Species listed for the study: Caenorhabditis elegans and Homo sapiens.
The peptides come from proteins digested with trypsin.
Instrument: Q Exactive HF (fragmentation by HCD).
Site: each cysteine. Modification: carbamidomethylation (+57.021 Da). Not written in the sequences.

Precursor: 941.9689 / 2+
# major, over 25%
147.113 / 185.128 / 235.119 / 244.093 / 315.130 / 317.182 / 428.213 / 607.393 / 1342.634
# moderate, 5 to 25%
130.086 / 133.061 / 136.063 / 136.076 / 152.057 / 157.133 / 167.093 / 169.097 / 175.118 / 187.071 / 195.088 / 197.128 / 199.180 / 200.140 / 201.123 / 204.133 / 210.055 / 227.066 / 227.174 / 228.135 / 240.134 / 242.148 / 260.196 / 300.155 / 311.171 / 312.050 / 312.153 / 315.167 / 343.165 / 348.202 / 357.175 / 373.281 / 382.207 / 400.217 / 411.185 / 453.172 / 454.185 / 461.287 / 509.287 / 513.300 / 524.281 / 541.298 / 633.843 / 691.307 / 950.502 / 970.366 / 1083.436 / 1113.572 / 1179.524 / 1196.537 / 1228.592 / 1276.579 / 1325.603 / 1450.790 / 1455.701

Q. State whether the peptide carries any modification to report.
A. Nope.

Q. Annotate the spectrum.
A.
  147.11 y1
  260.20 y2
  373.28 y3
  607.39 y5
  950.50 y8
  1113.57 y9
  1228.59 y10
  1342.63 y11
  185.13 b2
  300.16 b3
  428.21 b4
  541.30 b5
  130.09 y1-NH3
  1325.60 y11-NH3
  411.19 b4-NH3
  157.13 a2
  400.22 a4
  513.30 a5
  187.07 internal-AD
  199.18 internal-II-CO
  200.14 internal-IN-CO
  227.17 internal-II
  228.14 internal-IN
  235.12 internal-PH
  242.15 internal-QI
  244.09 internal-DQ
  315.13 internal-ADQ
  348.20 internal-PHI
  357.18 internal-DQI
  461.29 internal-PHII
  136.08 imm Y

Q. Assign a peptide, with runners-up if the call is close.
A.
- IADQINDYNNDPHIIK (99%)

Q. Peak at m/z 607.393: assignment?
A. The peak at m/z 607.393 is the ion y5, which here means the last 5 residues (PHIIK), charge 1+.

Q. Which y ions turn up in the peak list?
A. y1, y2, y3, y5, y8, y9, y10 and y11.